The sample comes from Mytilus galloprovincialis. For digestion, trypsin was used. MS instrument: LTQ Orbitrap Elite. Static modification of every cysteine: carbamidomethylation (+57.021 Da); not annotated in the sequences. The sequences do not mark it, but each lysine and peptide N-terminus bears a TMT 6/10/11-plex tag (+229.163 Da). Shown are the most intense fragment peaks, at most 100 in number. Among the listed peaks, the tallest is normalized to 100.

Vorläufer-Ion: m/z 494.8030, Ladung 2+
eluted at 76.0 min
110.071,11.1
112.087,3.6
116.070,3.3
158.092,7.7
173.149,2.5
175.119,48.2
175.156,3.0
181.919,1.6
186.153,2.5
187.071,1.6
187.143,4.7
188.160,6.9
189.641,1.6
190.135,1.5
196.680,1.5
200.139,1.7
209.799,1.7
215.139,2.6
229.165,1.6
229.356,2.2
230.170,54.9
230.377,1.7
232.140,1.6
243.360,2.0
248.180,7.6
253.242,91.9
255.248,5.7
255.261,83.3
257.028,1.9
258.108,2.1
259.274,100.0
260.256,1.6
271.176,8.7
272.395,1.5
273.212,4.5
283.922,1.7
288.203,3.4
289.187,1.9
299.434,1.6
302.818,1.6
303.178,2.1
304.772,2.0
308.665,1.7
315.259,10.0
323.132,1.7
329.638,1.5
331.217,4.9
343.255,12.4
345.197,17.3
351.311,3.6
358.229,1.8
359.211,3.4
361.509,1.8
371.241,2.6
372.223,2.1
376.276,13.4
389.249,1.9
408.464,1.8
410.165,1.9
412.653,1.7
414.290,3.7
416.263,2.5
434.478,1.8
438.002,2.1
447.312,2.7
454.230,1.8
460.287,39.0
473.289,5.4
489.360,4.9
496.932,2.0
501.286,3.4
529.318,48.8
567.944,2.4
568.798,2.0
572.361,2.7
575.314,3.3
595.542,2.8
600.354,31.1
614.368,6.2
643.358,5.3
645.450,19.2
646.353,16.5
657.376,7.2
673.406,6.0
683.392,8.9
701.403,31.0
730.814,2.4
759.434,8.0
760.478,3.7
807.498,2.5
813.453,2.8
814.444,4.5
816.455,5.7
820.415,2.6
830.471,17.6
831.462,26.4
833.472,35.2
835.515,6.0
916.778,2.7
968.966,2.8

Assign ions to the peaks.
intact tag = 230.170; b3 = 529.318; y1 = 175.119; y4 = 460.287; b4 = 600.354; b5 = 701.403; y6 = 646.353; b1 = 343.255; a1 = 315.259; b5-H2O = 683.392; y2-NH3 = 271.176; y1-NH3 = 158.092; a5 = 673.406; b2 = 414.290; immonium R-NH3 = 112.087; y2 = 288.203; y5 = 575.314; a4 = 572.361; y3-H2O = 371.241; y3-NH3 = 372.223; int. ADA = 258.108; y3 = 389.249

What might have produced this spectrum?
LADATIR
ID confidence: 0.99